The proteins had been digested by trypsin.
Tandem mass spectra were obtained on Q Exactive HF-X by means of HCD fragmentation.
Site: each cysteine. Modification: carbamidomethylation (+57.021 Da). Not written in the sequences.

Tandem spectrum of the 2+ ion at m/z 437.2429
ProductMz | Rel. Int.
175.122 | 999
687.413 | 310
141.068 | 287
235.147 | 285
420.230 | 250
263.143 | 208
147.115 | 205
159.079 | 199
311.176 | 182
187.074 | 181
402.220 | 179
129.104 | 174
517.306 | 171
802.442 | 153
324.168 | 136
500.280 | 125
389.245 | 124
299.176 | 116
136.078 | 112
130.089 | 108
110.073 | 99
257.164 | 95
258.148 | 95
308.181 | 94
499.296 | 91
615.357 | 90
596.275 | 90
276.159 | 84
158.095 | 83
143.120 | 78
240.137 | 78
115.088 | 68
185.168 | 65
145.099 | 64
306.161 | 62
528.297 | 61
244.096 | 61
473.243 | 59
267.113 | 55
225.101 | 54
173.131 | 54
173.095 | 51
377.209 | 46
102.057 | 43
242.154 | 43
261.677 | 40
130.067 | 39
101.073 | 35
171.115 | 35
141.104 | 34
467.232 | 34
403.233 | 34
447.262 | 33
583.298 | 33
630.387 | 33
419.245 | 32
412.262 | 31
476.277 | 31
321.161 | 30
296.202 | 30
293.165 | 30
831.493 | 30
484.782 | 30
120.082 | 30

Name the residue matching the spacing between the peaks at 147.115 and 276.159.
Difference 129.044, in line with glutamate (E) (residue mass 129.043).

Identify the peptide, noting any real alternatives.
{"ADGIQLEK": "99%"}

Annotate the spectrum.
101.073 -> Imm-Q | 102.057 -> Imm-E | 129.104 -> y1-H2O+ | 130.089 -> y1-NH3+ | 147.115 -> y1+ | 159.079 -> a2+ | 187.074 -> b2+ | 244.096 -> b3+ | 258.148 -> y2-H2O+ | 276.159 -> y2+ | 299.176 -> GIQ internal | 389.245 -> y3+ | 412.262 -> GIQL internal | 467.232 -> b5-H2O+ | 499.296 -> y4-H2O+ | 500.280 -> y4-NH3+ | 517.306 -> y4+ | 630.387 -> y5+ | 687.413 -> y6+ | 802.442 -> y7+